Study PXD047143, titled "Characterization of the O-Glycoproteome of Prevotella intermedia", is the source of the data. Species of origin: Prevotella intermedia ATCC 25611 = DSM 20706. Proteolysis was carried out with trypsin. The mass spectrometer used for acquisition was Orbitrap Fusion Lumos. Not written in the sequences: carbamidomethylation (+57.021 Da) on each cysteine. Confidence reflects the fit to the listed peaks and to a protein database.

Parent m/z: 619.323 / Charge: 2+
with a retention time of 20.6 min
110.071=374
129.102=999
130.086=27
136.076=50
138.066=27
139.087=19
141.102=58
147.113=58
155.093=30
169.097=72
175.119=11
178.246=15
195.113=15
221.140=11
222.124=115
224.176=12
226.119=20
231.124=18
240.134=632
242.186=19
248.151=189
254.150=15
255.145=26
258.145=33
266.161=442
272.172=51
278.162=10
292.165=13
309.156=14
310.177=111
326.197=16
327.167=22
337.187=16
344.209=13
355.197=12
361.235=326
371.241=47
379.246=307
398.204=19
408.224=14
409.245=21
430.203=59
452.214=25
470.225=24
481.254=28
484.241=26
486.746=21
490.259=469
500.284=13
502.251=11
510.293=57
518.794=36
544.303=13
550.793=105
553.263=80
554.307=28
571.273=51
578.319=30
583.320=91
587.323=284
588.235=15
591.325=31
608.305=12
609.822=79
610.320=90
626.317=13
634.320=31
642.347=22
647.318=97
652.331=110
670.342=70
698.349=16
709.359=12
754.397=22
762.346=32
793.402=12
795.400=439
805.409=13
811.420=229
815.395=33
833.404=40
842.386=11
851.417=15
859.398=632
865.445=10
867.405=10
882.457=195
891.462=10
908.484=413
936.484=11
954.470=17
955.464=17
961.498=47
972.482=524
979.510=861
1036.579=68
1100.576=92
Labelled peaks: {"175.119": "y1 +R", "272.172": "y2 +P", "371.241": "y3 +V", "500.284": "y4 +E", "647.318": "y5 +M(ox)", "762.346": "y6 +D", "859.398": "y7 +P", "430.203": "y7++", "972.482": "y8 +L", "486.746": "y8++", "1100.576": "y9 +K", "550.793": "y9++", "266.161": "b2 +HK", "379.246": "b3 +L", "591.325": "b5 +PD", "867.405": "b7 +M(ox)E", "255.145": "y2-NH3", "583.320": "y5-CH4SO", "698.349": "y6-CH4SO", "795.400": "y7-CH4SO", "398.204": "y7-CH4SO++", "908.484": "y8-CH4SO", "954.470": "y8-H2O", "955.464": "y8-NH3", "1036.579": "y9-CH4SO", "518.794": "y9-CH4SO++", "248.151": "b2-H2O", "361.235": "b3-H2O", "587.323": "p-CH4SO++", "610.320": "p-H2O++", "588.235": "int(PDM(ox)EV)", "110.071": "immonium H"}
Candidate: HKLPDM(ox)EVPR
Chance of being right: 0.99
PTMs: oxidation on M6
Elemental formula: C53H88N16O16S
Calculated mass: 1236.6285 Da
Share of listed intensity explained: 48%
Bonds covered: 9 of 9
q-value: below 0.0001
Precursor neutral mass: 1236.631 Da